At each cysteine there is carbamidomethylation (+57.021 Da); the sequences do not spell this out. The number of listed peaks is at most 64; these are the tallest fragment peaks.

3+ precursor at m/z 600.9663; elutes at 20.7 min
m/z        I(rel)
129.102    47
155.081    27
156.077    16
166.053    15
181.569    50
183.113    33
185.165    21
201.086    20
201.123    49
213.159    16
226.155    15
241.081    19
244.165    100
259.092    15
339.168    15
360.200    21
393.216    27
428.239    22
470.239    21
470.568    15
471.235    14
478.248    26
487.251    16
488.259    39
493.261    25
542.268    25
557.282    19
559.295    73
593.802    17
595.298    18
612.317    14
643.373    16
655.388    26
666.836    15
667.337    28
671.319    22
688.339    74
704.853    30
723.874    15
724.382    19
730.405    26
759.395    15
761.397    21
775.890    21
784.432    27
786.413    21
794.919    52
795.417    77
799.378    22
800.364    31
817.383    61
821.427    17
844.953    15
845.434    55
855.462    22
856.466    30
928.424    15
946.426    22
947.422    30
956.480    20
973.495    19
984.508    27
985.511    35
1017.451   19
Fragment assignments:
- 360.200: y(3)
- 428.239: b(7)(2+)
- 471.235: y(4)-17
- 488.259: y(4)
- 542.268: y(5)-17
- 557.282: b(9)(2+)
- 559.295: y(5)
- 595.298: precursor-17(3+)
- 655.388: b(5)
- 671.319: y(6)-17
- 688.339: y(6)
- 784.432: b(6)
- 799.378: y(7)-18
- 800.364: y(7)-17
- 817.383: y(7)
- 855.462: b(7)
- 928.424: y(8)-18
- 946.426: y(8)
- 984.508: b(8)
- 1017.451: y(9)
Candidates, best first:
* KRQLEEAEEEAQRAN	99%
Theoretical neutral mass: 1799.8762 Da
Intensity explained: 33%
Backbone bonds with an ion: 8 of 14
Peptide ends: one end was not made by the enzyme
Residues whose order the peaks leave open: K1-E5, R13-N15

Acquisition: The origin of the sample is Homo sapiens. Proteins were proteolysed with chymotrypsin. Precursors were fragmented using HCD; instrument: Orbitrap Eclipse.